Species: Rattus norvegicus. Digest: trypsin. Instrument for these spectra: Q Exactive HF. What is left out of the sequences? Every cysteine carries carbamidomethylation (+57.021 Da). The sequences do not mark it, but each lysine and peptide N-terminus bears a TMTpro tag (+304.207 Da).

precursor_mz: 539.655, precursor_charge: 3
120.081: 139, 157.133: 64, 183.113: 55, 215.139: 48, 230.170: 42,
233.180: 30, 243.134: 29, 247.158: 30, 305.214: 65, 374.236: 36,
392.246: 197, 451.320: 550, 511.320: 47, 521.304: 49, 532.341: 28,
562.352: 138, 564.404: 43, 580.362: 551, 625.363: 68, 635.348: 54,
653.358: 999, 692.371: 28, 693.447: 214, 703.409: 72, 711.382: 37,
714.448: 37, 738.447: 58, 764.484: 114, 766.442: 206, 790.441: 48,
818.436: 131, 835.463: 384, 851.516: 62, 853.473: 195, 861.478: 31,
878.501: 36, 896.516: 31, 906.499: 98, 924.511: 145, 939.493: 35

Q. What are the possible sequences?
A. SFNLSALEK - high

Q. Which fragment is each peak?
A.
- y1 +K, 451.320
- y2 +E, 580.362
- y3 +L, 693.447
- y4 +A, 764.484
- y5 +S, 851.516
- b1 +S, 392.246
- b3 +FN, 653.358
- b4 +L, 766.442
- b5 +S, 853.473
- b6 +A, 924.511
- y2-H2O, 562.352
- y4-NH3++, 374.236
- b2-H2O, 521.304
- b3-H2O, 635.348
- b5-H2O, 835.463
- b6-H2O, 906.499
- a2, 511.320
- a3, 625.363
- a4, 738.447
- a6, 896.516
- internal LE-CO, 215.139
- internal LE, 243.134
- imm(F), 120.081
- whole tag, 305.214

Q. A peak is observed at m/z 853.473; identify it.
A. Peak at m/z 853.473, assigned b5: the first 5 residues (SFNLS), charge 1+.

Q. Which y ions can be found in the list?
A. y1, y2, y3, y4 and y5.